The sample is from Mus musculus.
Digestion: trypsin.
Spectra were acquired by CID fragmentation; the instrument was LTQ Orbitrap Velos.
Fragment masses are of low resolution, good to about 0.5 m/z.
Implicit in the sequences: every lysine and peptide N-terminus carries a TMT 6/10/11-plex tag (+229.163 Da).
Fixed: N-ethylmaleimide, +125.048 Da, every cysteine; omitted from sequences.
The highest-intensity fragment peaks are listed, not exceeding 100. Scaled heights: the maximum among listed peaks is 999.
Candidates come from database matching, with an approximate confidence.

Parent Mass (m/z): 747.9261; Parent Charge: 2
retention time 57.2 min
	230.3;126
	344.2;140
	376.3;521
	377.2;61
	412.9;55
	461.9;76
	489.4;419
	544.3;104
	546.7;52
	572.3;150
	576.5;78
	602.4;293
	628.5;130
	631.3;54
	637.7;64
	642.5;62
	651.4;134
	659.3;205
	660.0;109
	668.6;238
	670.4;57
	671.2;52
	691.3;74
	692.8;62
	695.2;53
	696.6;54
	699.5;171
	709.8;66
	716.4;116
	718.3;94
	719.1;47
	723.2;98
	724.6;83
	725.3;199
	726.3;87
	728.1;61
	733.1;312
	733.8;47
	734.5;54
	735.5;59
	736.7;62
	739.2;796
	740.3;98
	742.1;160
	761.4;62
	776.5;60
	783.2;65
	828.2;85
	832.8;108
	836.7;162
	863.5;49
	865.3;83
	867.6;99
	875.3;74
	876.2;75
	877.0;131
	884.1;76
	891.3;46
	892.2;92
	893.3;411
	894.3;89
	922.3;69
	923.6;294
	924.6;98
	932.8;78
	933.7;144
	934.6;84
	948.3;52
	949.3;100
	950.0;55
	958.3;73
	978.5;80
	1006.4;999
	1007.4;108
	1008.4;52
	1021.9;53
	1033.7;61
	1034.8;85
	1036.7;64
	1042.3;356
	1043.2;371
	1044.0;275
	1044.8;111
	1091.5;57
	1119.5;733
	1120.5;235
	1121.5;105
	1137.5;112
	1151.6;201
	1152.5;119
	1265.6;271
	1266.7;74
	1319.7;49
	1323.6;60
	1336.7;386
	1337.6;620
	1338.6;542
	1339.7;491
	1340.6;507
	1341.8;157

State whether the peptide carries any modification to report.
No, nothing to report.

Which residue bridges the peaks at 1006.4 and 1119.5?
Between the peaks lies a gap of 113.1, matching leucine or isoleucine (L/I), for which the residue mass is 113.1.

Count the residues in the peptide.
Length: 8 residues.

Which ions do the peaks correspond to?
376.3 y1 +K
489.4 y2 +I
602.4 y3 +L
923.6 y6 +SSF
1151.6 y7 +C
576.5 y7 2+
344.2 b1 +N
572.3 b2 +C
659.3 b3 +S
893.3 b5 +SF
1006.4 b6 +L
1119.5 b7 +I
875.3 b5-H2O
544.3 a2
631.3 a3
718.3 a4
865.3 a5
978.5 a6
1091.5 a7
739.2 parent-H2O 2+
377.2 y1 isotope
894.3 b5 isotope
924.6 y6 isotope
1007.4 b6 isotope
1120.5 b7 isotope
1152.5 y7 isotope

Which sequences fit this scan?
NCSSFLIK [0.99]

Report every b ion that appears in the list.
b1, b2, b3, b5, b6 and b7.

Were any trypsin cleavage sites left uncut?
No site was missed.

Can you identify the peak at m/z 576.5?
m/z 576.5: y7 2+, the last 7 residues (CSSFLIK), charge 2+.